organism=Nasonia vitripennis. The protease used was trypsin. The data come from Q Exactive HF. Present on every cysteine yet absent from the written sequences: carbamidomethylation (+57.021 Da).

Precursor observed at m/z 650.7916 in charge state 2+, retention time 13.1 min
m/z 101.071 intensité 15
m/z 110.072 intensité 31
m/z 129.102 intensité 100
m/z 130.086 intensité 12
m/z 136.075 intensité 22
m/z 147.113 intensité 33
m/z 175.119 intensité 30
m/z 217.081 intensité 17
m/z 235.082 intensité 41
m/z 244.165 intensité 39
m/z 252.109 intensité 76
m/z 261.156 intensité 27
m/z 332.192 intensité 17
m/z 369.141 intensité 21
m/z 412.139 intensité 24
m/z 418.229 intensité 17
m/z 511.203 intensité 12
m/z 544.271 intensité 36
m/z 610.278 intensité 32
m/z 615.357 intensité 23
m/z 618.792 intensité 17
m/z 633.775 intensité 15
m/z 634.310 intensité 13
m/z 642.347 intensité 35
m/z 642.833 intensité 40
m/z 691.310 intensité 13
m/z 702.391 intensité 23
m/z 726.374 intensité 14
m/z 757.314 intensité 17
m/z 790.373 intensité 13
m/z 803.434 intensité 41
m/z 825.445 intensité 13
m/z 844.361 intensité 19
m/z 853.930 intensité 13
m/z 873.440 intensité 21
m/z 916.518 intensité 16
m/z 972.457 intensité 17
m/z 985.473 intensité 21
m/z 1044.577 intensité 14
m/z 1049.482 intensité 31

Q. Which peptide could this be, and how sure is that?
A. NHCVVM[+15.9949]PDANK (0.99)

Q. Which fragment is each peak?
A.
immonium H	110.072
y1-H2O+	129.102
y1-NH3+	130.086
y1+	147.113
b2-NH3+	235.082
b2+	252.109
y2+	261.156
y3+	332.192
b3+	412.139
b4+	511.203
y5+	544.271
b5+	610.278
parent-CH4SO++	618.792
y6+	691.310
y7-CH4SO+	726.374
b6+	757.314
y7+	790.373
y8-CH4SO+	825.445
y9-CH4SO+	985.473
y9+	1049.482